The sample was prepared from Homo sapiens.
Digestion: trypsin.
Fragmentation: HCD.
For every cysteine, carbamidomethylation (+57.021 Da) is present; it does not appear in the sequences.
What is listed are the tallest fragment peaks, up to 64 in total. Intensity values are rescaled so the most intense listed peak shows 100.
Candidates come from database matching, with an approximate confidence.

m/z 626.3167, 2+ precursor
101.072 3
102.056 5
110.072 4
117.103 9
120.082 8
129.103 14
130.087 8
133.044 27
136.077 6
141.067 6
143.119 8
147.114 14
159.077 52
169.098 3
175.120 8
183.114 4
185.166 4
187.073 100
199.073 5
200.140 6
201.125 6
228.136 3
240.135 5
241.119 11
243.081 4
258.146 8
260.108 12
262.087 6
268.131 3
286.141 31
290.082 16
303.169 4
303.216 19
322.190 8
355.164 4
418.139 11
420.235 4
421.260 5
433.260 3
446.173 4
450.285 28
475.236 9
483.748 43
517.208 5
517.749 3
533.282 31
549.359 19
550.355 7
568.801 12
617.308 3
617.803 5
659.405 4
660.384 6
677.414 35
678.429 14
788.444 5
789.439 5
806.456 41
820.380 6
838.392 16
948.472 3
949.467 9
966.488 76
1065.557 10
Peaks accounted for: 101.07 is Q immonium | 102.06 is E immonium | 120.08 is F immonium | 129.10 is y1-H2O | 130.09 is y1-NH3 | 133.04 is C(cam) immonium | 147.11 is y1 | 159.08 is a2 | 187.07 is b2 | 200.14 is internal QV-CO | 228.14 is internal QV | 258.15 is a3 | 260.11 is internal VC | 262.09 is internal CE-CO | 268.13 is b3-H2O | 286.14 is b3 | 290.08 is internal CE | 303.22 is y2 | 418.14 is internal CEQ | 433.26 is y3-NH3 | 446.17 is b4 | 450.29 is y3 | 475.24 is y7-NH3(2+) | 483.75 is y7(2+) | 517.21 is internal VCEQ | 533.28 is y8(2+) | 549.36 is y4 | 568.80 is y9(2+) | 617.31 is parent-H2O(2+) | 617.80 is parent-NH3(2+) | 660.38 is y5-NH3 | 677.41 is y5 | 788.44 is y6-H2O | 806.46 is y6 | 948.47 is y7-H2O | 949.47 is y7-NH3 | 966.49 is y7 | 1065.56 is y8
Leading candidate: DAVCEQVFRK
Confidence: near certain
Elemental formula: C53H86N16O17S; Bond coverage: 9 of 9; From protein: Retinol-binding protein 5 (RBP5, P82980); Protein's organism: Homo sapiens